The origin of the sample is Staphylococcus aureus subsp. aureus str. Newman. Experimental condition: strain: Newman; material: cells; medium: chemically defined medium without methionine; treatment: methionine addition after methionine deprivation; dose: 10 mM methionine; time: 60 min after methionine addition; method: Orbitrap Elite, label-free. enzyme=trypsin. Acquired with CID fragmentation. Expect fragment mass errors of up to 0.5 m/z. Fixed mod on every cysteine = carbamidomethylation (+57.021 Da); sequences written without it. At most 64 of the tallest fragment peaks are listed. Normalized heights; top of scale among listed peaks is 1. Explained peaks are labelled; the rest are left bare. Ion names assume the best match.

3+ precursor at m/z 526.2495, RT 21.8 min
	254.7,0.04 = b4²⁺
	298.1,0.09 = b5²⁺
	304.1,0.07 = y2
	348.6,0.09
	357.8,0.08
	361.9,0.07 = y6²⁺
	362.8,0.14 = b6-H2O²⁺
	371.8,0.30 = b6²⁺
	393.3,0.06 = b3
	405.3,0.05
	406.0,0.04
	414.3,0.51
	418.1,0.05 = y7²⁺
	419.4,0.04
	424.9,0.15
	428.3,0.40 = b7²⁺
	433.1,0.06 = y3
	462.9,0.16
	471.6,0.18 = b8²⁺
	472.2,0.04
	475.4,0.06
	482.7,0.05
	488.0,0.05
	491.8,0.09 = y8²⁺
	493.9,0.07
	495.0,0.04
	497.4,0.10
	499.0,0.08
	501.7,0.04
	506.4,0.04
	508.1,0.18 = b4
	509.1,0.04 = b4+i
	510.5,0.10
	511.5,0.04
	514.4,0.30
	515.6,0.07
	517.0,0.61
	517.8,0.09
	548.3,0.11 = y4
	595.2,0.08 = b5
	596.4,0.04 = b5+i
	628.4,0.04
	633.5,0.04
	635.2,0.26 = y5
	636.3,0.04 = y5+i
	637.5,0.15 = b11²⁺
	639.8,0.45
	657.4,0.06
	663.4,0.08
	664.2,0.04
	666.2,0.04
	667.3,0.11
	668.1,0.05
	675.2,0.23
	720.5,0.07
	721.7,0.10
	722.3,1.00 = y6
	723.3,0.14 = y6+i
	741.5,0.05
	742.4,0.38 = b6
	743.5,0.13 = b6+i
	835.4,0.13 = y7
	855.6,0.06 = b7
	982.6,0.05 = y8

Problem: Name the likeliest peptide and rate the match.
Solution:
* RVHDSFISSDEER - 99%

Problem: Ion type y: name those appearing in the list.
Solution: y2, y3, y4, y5, y6, y7 and y8.